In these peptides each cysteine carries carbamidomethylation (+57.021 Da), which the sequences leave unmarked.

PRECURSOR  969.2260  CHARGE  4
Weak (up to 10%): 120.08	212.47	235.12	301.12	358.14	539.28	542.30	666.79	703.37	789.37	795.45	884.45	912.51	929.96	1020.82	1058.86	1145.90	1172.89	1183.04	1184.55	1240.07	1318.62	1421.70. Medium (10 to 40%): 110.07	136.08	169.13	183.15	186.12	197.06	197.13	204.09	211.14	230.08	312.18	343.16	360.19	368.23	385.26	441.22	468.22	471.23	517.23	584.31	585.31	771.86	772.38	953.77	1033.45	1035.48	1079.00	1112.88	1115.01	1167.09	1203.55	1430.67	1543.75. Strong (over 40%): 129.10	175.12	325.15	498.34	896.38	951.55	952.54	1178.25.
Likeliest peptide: EGK[Formyl]PVYISLPHFLHASPDVSEPIEGLHPNEDEHR
Match confidence: very weak
Also possible: [Formyl]-EGKPVYISLPHFLHASPDVSEPIEGLHPNEDEHR (very weak)
Observed mass: 3872.875 Da
Peak labels (first sequence): immonium H 110.07, immonium F 120.08, immonium Y 136.08, y1 175.12, y2 312.18, b3-18 325.15, b3 343.16, int. PVY 360.19, y3 441.22, y8^2 517.23, b5 539.28, y11^2 666.79, int. PHFLHA 703.37, b8-18 884.45, y7 896.38, y8 1033.45, y18^2 1035.48, y19^2 1079.00, y21^2 1183.04, y10 1203.55

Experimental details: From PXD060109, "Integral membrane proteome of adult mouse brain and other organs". Species sampled: Mus musculus. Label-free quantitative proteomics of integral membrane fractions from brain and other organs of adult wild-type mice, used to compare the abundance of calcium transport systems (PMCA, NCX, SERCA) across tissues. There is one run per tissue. Recorded for this sample: genotype: wild type; material: heart; extract: integral membrane fraction (carbonate-extracted); time: adult. Protein digestion was performed with trypsin.